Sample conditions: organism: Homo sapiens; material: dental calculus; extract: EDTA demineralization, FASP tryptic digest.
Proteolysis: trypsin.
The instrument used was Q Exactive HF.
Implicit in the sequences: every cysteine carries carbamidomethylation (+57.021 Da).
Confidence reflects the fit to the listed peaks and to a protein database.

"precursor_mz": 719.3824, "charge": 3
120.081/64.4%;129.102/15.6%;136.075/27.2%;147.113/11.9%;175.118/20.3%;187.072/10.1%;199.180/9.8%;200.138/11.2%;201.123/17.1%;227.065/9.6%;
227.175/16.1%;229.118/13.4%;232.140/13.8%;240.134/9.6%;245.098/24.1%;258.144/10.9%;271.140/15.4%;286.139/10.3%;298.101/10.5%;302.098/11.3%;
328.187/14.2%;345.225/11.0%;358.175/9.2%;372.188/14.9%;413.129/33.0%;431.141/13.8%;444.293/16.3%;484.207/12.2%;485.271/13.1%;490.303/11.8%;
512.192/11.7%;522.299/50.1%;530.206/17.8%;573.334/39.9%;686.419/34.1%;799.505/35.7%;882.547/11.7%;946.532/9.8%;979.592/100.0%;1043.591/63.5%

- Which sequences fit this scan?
  EDADVVTGVNLPM(ox)LIEVLGR (0.99)

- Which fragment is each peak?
  y1	175.12
int. DA	187.07
int. LI-CO	199.18
int. VT	201.12
b2-H2O	227.07
int. LI	227.18
int. EV	229.12
y2	232.14
int. VTG-H2O	240.13
int. VTG	258.14
int. GVN	271.14
int. ADV	286.14
b3-H2O	298.10
int. DAD	302.10
y3	345.23
int. TGVN	372.19
b4-H2O	413.13
b4	431.14
y4	444.29
y9-CH4SO++	490.30
b5-H2O	512.19
y9++	522.30
b5	530.21
y5	573.33
y6	686.42
y7	799.51
y8	946.53
y9-CH4SO	979.59
y9	1043.59

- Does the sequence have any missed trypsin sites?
  None present.